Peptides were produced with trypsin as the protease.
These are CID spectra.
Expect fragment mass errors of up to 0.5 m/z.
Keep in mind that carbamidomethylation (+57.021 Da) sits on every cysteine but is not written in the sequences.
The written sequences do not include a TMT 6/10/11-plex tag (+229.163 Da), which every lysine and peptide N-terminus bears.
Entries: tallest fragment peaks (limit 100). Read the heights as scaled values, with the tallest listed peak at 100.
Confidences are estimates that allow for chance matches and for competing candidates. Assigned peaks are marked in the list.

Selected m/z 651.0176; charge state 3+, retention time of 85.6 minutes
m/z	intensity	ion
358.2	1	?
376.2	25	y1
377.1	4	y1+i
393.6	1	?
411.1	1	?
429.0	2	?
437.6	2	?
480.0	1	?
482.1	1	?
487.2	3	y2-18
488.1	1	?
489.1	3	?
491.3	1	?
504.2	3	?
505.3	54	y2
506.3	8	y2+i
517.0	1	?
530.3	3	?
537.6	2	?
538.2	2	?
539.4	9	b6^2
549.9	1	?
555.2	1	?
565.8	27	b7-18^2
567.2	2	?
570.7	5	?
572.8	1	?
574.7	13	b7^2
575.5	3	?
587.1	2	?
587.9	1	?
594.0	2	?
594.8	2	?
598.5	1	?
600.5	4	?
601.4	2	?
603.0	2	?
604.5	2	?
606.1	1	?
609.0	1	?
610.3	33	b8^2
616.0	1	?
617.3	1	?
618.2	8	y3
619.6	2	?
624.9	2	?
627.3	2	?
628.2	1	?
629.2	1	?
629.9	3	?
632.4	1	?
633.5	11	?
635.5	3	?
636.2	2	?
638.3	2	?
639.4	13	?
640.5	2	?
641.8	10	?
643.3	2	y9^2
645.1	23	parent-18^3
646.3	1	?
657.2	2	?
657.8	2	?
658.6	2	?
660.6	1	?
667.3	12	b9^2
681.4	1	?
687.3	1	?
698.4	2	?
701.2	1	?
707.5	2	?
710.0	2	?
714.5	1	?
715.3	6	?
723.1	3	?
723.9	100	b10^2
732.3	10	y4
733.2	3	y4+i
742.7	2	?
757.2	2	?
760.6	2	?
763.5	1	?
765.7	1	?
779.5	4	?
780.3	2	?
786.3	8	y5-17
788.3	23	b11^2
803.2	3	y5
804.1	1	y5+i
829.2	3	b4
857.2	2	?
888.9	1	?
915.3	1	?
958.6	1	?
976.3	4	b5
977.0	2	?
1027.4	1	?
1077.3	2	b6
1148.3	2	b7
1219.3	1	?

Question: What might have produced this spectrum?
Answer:
1. SYWYFTAANLEK (0.99)

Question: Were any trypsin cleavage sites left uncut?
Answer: No missed cleavages.

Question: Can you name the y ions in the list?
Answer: y1, y2, y3, y4, y5 and y9.

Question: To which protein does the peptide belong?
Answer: Small G protein signaling modulator 1 (Sgsm1, Q8BPQ7), residues 894 to 905.

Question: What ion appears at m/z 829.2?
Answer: m/z: 829.2 | Ion: b4 | Description: the first 4 residues (SYWY), charge 1+